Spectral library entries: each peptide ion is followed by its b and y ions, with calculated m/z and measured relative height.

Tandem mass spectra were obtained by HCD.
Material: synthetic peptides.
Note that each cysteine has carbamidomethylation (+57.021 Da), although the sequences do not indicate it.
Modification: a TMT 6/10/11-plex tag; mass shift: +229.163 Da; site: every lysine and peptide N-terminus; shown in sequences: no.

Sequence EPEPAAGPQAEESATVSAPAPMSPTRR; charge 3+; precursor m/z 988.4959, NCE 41
175.119 47 y1
265.164 2 y4^2
308.680 2 y5^2
331.220 74 y2
359.213 100 b1
422.727 17 y7^2
456.266 12 b2
458.245 3 y8^2
506.771 13 y9^2
529.320 5 y4
542.290 4 y10^2
585.308 73 b3
585.806 3 y11^2
616.353 5 y5
635.340 3 y12^2
682.361 7 b4
685.864 2 y13^2
721.383 2 y14^2
753.398 63 b5
764.899 7 y15^2
824.435 70 b6
829.420 4 y16^2
844.446 6 y7
881.457 94 b7
893.941 2 y17^2
915.483 2 y8
929.460 4 y18^2
978.509 8 b8
1012.536 14 y9
1042.016 7 y20^2
1070.526 6 y21^2
1083.573 2 y10
1106.045 5 y22^2
1106.568 17 b9
1141.563 4 y23^2
1170.605 6 y11
1177.605 7 b10
1190.090 20 y24^2
1254.611 3 y25^2
1269.673 3 y12
1303.137 14 y26^2
1306.648 5 b11
1528.790 3 y15

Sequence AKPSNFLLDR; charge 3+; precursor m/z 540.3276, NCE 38
175.119 100 y1
290.146 5 y2
301.207 14 b1
329.736 26 b2^2
403.230 6 y3
421.779 7 b4^2
478.800 56 b5^2
516.314 8 y4
552.334 66 b6^2
608.876 36 b7^2
658.465 3 b2
659.888 11 y9^2
663.382 6 y5
665.418 9 b8^2
722.932 36 b9^2
777.425 3 y6
864.457 4 y7
956.593 1 b5
961.510 22 y8

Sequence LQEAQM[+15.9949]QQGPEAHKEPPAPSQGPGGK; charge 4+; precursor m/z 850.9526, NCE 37
294.189 35 y4^2
322.700 8 y5^2
343.254 16 b1
376.276 16 y1
386.729 3 y6^2
430.245 4 y7^2
433.297 25 y2
471.313 19 b2
478.772 18 y8^2
490.319 48 y3
514.290 4 y9^2
562.817 2 y10^2
587.371 84 y4
600.355 39 b3
611.343 37 y11^2
644.393 100 y5
671.393 39 b4
684.363 2 b14^3
714.728 1 y17^3
727.377 9 b15^3
733.736 3 y18^3
759.728 6 b16^3
772.451 16 y6
792.079 1 b17^3
799.451 56 b5
815.758 6 b18^3
847.412 3 b13^2
854.493 8 y13^2
859.484 21 y7
923.023 6 y14^2
946.487 13 b6
956.536 50 y8
958.541 8 y15^2
1023.063 1 y16^2
1026.041 3 b14^2
1027.573 12 y9
1071.589 4 y17^2
1074.545 8 b7
1090.562 14 b15^2
1100.100 8 y18^2
1124.626 10 y10
1139.089 1 b16^2
1187.615 2 b17^2
1202.604 7 b8
1221.679 23 y11
1223.133 2 b18^2
1259.625 5 b9
1350.721 2 y12
1485.720 1 b11
1556.758 2 b12

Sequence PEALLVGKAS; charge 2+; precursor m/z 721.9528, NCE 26
456.266 29 b2
527.303 25 b3
534.345 6 y3
591.366 63 y4
633.913 69 b8^2
640.387 37 b4
669.431 100 b9^2
690.435 46 y5
753.471 49 b5
803.519 35 y6
852.539 56 b6
909.561 8 b7
916.603 23 y7
987.640 35 y8
1116.683 7 y9

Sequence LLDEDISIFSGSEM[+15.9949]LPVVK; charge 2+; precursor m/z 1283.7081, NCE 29
343.254 20 b1
376.276 80 y1
456.338 13 b2
475.344 33 y2
571.365 47 b3
671.465 100 y4
700.408 13 b4
784.549 20 y5
815.435 60 b5
928.519 40 b6
1015.551 27 b7
1128.635 33 b8
1204.681 13 y9
1275.703 73 b9
1291.713 20 y10
1362.735 13 b10
1438.781 27 y11
1506.789 7 b12
1635.832 7 b13
1638.897 13 y13
1751.981 13 y14
1895.951 13 b15

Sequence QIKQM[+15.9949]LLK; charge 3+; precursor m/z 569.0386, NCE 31
358.229 86 b1
376.276 90 y1
414.789 86 b3^2
471.313 43 b2
478.818 100 b4^2
489.360 81 y2
552.336 71 b5^2
602.444 62 y3
608.878 57 b6^2
617.901 57 y6^2
665.420 57 b7^2
674.444 81 y7^2
749.479 24 y4
877.538 14 y5
956.629 5 b4

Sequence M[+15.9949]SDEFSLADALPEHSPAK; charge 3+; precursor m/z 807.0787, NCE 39
272.686 1 y3^2
316.202 1 y4^2
376.276 20 y1
377.206 3 b1
384.732 13 y5^2
447.313 8 y2
449.253 2 y6^2
497.780 18 y7^2
544.366 100 y3
554.322 2 y8^2
579.265 6 b3
589.840 2 y9^2
631.398 49 y4
708.307 12 b4
768.457 12 y5
855.376 10 b5
897.499 4 y6
942.408 14 b6
994.552 26 y7
1055.492 3 b7
1107.636 2 y8
1126.529 1 b8
1241.556 7 b9
1312.593 6 b10
1425.677 3 b11

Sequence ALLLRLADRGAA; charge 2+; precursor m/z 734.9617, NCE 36
218.114 2 y3
301.207 17 b1
374.215 100 y4
414.291 18 b2
455.326 3 b6^2
489.242 3 y5
490.845 1 b7^2
527.375 14 b3
528.320 2 y10^2
548.358 31 b8^2
560.279 4 y6
626.409 31 b9^2
640.460 8 b4
654.919 6 b10^2
673.363 12 y7
690.438 26 b11^2
796.561 5 b5
1095.709 44 b8

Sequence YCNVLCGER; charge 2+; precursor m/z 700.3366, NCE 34
304.162 7 y2
361.183 20 y3
393.234 55 b1
521.214 23 y4
553.264 30 b2
634.298 22 y5
667.307 66 b3
733.366 13 y6
766.376 100 b4
847.409 22 y7
879.460 83 b5
1007.440 69 y8
1039.490 31 b6
1096.512 20 b7
1225.554 47 b8

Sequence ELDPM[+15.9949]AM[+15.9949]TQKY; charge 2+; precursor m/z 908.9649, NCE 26
359.213 9 b1
472.297 6 b2
539.339 3 y2
587.324 100 b3
667.398 6 y3
768.445 6 y4
818.428 12 b10^2
915.481 3 y5
986.518 3 y6
1230.606 35 y8
1345.633 3 y9

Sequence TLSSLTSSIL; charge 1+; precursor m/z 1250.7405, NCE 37
331.218 81 b1
444.302 56 b2
531.334 70 b3
618.366 100 b4
731.450 45 b5
832.498 34 b6
919.530 18 b7
1006.562 14 b8
1119.646 2 b9

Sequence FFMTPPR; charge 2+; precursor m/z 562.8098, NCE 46
175.119 91 y1
272.172 14 y2
369.224 32 y3
377.239 68 b1
470.272 10 y4
524.307 100 b2
601.313 6 y5
655.348 56 b3
748.381 10 y6
756.395 16 b4

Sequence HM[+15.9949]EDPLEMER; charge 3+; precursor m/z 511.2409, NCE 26
175.119 9 y1
184.118 1 b1^2
257.636 12 b2^2
304.162 2 y2
322.157 17 b3^2
367.229 16 b1
379.671 100 b4^2
387.694 37 y6^2
428.197 18 b5^2
435.202 11 y3
445.208 2 y7^2
484.739 4 b6^2
514.265 2 b2
549.260 4 b7^2
564.245 31 y4
583.247 2 y9^2
643.307 3 b3
677.329 13 y5
758.334 23 b4
774.381 58 y6
855.387 1 b5
889.408 6 y7
1018.451 2 y8